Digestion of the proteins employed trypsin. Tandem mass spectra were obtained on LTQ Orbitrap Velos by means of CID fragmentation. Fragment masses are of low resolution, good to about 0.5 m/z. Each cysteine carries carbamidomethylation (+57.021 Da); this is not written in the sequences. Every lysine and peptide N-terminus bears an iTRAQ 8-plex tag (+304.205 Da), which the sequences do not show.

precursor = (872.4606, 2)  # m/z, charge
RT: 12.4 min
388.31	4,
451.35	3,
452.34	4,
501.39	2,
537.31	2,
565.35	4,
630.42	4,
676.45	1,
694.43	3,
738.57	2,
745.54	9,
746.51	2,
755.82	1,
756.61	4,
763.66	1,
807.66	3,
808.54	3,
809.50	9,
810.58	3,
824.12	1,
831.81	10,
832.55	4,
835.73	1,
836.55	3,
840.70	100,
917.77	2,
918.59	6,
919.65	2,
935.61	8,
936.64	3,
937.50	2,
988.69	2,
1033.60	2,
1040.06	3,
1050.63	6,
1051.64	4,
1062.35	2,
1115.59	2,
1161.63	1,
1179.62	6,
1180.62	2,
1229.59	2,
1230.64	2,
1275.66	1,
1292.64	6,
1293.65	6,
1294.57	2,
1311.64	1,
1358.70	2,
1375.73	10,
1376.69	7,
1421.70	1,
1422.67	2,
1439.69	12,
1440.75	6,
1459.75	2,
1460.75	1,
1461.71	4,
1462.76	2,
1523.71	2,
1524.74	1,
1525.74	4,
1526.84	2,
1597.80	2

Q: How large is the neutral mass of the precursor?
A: 1742.907 Da, the result of (m/z minus 1.00728) times 2.

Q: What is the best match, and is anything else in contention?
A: M[Oxidation]IEDQNQNK (confidence 0.99)

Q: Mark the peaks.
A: 809.50 [b4] | 935.61 [y5] | 1293.65 [b8] | 1292.64 [y8] | 918.59 [y5-NH3] | 1050.63 [y6] | 452.34 [b1] | 936.64 [y5 iso1] | 694.43 [b3] | 807.66 [y4] | 451.35 [y1] | 810.58 [b4 iso1] | 1294.57 [b8 iso1]

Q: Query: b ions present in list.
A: b1, b3, b4 and b8.

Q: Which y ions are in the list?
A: y1, y4, y5, y6 and y8.

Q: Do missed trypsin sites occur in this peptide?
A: The peptide contains none.

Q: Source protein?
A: Thyroid hormone receptor interactor 11 (Trip11, A0A8I5ZKA2, Rattus norvegicus), residues 878 to 886; number of other genes with the same peptide: 1.